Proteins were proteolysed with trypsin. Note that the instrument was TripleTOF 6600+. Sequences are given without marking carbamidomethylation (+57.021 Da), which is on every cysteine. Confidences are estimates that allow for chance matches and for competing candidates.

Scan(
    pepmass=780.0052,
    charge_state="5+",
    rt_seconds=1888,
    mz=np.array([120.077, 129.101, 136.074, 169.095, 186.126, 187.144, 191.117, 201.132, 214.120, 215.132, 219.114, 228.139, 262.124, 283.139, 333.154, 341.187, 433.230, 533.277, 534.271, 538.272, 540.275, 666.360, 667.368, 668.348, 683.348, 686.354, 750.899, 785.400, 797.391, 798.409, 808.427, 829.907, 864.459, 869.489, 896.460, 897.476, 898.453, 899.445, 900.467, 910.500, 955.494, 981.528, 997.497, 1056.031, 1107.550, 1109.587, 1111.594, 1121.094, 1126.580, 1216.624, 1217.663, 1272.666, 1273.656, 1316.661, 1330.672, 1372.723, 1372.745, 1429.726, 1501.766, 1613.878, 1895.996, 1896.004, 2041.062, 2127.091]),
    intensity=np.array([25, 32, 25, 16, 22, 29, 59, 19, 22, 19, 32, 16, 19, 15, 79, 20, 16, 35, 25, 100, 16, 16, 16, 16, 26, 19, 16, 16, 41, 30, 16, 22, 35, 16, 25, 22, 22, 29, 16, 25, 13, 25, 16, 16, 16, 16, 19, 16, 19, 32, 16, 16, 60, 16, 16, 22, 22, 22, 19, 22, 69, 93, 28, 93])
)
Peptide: AFNVTPDKWGVNVQTLSGSPANLQVYQALMKPHER (90%)
Modifications: none
Formula: C174H271N49O51S
Precursor mass error: +1.5 ppm
Bonds covered: 10 of 34
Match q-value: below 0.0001
Precursor neutral mass: 3894.990 Da
Peak annotations:
y4+ 538.272
y5+ 666.360
y7+ 910.500
y8+ 981.528
y9+ 1109.587
y10+ 1272.666
y11++ 686.354
b2+ 219.114
b3+ 333.154
b5+ 533.277
y13-NH3++ 798.409
y20-NH3++ 1111.594
a2+ 191.117
internal PAN 283.139
internal PDKWGV 683.348
immonium Y 136.074